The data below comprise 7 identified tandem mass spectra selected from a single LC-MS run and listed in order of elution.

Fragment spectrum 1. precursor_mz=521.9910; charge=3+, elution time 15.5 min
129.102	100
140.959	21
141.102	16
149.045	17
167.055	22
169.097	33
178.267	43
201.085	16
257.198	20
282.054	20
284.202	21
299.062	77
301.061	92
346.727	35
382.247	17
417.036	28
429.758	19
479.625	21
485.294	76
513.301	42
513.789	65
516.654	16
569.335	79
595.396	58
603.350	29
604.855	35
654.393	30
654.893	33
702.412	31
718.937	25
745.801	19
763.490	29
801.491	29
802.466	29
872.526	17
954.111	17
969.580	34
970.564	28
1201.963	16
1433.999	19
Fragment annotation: 603.350 y5; 702.412 y6; 801.491 y7; 872.526 y8; 969.580 y9; 485.294 y9²⁺; 569.335 y11²⁺; 604.855 y12²⁺; 654.393 y13²⁺; 257.198 b2; 129.102 b2²⁺; 595.396 b6; 346.727 b7²⁺; 763.490 b8; 382.247 b8²⁺; 201.085 y2-H2O; 141.102 internal AP-CO; 169.097 internal AP; 654.893 y13²⁺+i
Best hit: KKVAPAPAVVKKQEA (prob. 0.99)
Share of listed intensity explained: 52%
Bonds covered: 8 of 14

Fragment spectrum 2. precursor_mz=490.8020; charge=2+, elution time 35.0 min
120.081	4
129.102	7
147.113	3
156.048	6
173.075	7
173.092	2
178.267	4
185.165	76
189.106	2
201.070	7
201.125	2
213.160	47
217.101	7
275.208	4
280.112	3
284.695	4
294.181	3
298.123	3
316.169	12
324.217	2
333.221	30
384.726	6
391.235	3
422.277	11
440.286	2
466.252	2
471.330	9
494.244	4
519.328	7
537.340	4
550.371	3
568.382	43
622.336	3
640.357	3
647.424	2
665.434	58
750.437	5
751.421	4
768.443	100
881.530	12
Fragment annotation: 147.113 y1; 275.208 y2; 471.330 y4; 568.382 y5; 284.695 y5²⁺; 665.434 y6; 333.221 y6²⁺; 768.443 y7; 384.726 y7²⁺; 881.530 y8; 213.160 b2; 316.169 b3; 129.102 y1-H2O; 751.421 y7-NH3; 185.165 a2; 173.075 internal CP-CO; 189.106 internal LC-CO; 201.070 internal CP; 217.101 internal LC; 294.181 internal PPV; 298.123 internal CPP; 391.235 internal PPPV; 422.277 internal PPVK; 519.328 internal PPPVK
Best hit: VLCPPPVKK (prob. 0.99)
Share of listed intensity explained: 90%
Bonds covered: 7 of 8

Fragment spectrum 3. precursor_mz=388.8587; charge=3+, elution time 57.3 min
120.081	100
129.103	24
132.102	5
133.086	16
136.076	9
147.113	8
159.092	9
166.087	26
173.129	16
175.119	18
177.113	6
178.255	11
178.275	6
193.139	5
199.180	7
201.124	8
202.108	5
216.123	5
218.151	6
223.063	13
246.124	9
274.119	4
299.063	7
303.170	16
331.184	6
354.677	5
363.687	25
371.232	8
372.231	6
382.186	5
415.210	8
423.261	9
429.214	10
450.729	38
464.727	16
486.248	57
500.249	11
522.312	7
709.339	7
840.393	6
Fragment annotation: 166.087 y1; 363.687 b5²⁺; 429.214 b6²⁺; 464.727 b7²⁺; 500.249 b8²⁺; 709.339 b5-NH3; 354.677 b5-H2O²⁺; 840.393 b6-NH3; 120.081 immonium F; 136.076 immonium Y
Best hit: SRYYRMAAF (prob. 0.98)
Share of listed intensity explained: 38%
Bonds covered: 4 of 8

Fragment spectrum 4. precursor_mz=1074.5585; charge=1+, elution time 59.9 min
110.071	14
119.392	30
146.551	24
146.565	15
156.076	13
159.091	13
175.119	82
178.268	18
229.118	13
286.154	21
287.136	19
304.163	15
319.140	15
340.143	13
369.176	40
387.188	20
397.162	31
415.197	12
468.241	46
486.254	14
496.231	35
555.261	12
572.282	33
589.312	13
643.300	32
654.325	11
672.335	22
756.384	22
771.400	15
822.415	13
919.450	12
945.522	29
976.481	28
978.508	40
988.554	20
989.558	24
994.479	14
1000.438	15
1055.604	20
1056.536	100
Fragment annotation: 175.119 y1; 304.163 y2; 589.312 y4; 945.522 y8; 229.118 b2; 387.188 b4; 486.254 b5; 672.335 b6; 771.400 b7; 572.282 y4-NH3; 369.176 b4-H2O; 468.241 b5-H2O; 654.325 b6-H2O; 1056.536 p-H2O; 286.154 internal VW; 415.197 internal WVE; 159.091 immonium W
Best hit: EVASVWVER (prob. 0.99)
Share of listed intensity explained: 51%
Bonds covered: 7 of 8

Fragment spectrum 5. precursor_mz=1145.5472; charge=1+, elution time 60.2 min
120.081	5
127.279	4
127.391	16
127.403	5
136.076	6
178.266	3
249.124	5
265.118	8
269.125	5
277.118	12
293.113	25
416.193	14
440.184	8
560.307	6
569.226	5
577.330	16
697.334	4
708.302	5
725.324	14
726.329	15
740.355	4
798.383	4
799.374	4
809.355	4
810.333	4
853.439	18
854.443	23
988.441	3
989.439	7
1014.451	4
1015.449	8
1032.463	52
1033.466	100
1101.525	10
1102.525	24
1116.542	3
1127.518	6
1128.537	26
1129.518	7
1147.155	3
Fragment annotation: 577.330 y5; 853.439 y7; 293.113 b2; 440.184 b3; 569.226 b4; 725.324 b5; 1014.451 b8; 560.307 y5-NH3; 708.302 b5-NH3; 265.118 a2; 697.334 a5; 120.081 immonium F; 136.076 immonium Y
Best hit: YEFERTTSI (prob. 0.99)
Share of listed intensity explained: 25%
Bonds covered: 5 of 8

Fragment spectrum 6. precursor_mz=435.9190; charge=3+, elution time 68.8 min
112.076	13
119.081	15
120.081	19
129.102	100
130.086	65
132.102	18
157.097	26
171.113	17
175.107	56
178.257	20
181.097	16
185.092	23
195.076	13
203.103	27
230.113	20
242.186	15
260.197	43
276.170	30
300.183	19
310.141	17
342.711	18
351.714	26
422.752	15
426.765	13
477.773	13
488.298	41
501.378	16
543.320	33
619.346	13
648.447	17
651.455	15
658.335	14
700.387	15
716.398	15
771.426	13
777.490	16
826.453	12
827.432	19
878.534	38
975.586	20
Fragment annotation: 132.102 y1; 260.197 y2; 501.378 y4; 648.447 y5; 777.490 y6; 878.534 y7; 975.586 y8; 488.298 y8²⁺; 203.103 b2; 242.186 y2-H2O; 543.320 y9-H2O²⁺; 185.092 b2-H2O; 175.107 a2; 716.398 internal PTEFKI; 120.081 immonium F
Best hit: TTQPTEFKIKL (prob. 0.99)
Share of listed intensity explained: 41%
Bonds covered: 8 of 10

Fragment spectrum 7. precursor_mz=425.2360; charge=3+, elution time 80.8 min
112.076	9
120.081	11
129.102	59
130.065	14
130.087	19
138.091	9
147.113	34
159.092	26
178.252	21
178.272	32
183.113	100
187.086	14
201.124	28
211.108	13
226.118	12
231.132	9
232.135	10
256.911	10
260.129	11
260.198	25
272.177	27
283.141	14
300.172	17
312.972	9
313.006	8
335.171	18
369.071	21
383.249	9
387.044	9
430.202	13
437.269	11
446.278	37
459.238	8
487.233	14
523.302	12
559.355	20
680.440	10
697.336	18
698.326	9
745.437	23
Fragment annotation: 147.113 y1; 260.198 y2; 446.278 y3; 559.355 y4; 745.437 y5; 437.269 y6²⁺; 523.302 y8²⁺; 129.102 y1-H2O; 130.087 y1-NH3; 211.108 b2-H2O; 697.336 b6-H2O; 698.326 b6-NH3; 201.124 a2; 487.233 internal GDKW; 159.092 immonium W
Best hit: EVGDKWIWLK (prob. 0.99)
Share of listed intensity explained: 45%
Bonds covered: 7 of 9

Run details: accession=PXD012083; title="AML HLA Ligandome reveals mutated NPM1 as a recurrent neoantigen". Sampled organism(s): Homo sapiens. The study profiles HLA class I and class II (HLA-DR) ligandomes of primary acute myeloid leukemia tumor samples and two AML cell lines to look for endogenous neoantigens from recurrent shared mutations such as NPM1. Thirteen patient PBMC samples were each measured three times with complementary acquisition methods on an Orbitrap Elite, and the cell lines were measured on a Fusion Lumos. Sample details: clinical group: acute myeloid leukemia; extract: HLA-bound peptides (immunoprecipitation). Keep in mind that nobody digested this sample with a protease before measuring it. Fragmentation by HCD.